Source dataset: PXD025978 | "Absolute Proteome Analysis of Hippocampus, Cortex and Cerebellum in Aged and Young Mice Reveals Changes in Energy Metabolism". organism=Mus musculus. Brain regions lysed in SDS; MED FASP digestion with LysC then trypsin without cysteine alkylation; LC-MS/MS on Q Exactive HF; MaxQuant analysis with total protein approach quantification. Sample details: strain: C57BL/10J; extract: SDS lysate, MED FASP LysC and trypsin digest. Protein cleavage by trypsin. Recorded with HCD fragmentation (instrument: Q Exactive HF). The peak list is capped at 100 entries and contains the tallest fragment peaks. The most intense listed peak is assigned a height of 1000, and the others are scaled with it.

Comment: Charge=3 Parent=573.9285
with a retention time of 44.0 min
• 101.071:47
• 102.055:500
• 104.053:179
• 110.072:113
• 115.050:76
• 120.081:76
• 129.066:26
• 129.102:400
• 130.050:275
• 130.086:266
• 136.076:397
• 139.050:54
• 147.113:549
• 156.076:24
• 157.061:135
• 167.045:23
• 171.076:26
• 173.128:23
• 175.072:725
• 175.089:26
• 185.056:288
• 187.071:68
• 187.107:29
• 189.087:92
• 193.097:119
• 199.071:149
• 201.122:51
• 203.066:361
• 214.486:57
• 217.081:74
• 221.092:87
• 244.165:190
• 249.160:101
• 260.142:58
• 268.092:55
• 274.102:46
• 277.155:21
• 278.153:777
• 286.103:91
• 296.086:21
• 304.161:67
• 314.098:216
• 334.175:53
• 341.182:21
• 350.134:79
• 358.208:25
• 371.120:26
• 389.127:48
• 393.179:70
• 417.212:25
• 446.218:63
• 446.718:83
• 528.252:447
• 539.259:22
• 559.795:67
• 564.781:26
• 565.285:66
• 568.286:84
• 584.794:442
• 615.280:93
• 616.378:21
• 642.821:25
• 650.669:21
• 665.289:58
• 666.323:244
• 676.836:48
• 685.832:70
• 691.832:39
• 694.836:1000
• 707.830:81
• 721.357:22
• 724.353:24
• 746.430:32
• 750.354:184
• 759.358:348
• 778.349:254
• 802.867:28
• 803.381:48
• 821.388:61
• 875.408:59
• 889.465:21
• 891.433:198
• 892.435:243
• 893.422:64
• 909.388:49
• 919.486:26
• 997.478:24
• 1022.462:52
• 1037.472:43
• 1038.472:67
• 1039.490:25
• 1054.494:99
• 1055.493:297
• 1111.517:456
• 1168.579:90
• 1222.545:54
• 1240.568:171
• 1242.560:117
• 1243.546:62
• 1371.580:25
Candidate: DSEGYIYARGSQDMK [99%]
Formula: C72H110N20O27S
Calculated monoisotopic mass: 1718.7570 Da
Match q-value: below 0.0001
Measured neutral mass: 1718.764 Da
Order not shown by the fragments: G10-Q12
Assigned peaks:
147.113 → y1
278.153 → y2
393.179 → y3
821.388 → y7
892.435 → y8
446.718 → y8(2+)
1168.579 → y10
584.794 → y10(2+)
666.323 → y11(2+)
694.836 → y12(2+)
759.358 → y13(2+)
802.867 → y14(2+)
203.066 → b2
389.127 → b4
665.289 → b6
1055.493 → b9
528.252 → b9(2+)
129.102 → y1-H2O
130.086 → y1-NH3
260.142 → y2-H2O
803.381 → y7-H2O
875.408 → y8-NH3
685.832 → y12-H2O(2+)
750.354 → y13-H2O(2+)
185.056 → b2-H2O
314.098 → b3-H2O
371.120 → b4-H2O
1037.472 → b9-H2O
1038.472 → b9-NH3
175.072 → a2
187.071 → int EG
189.087 → int SE-CO
193.097 → int GY-CO
199.071 → int SE-H2O
217.081 → int SE
221.092 → int GY
249.160 → int YI-CO
274.102 → int SEG
277.155 → int YI
334.175 → int GYI
350.134 → int EGY
101.071 → Imm-Q
102.055 → Imm-E
104.053 → Imm-M
136.076 → Imm-Y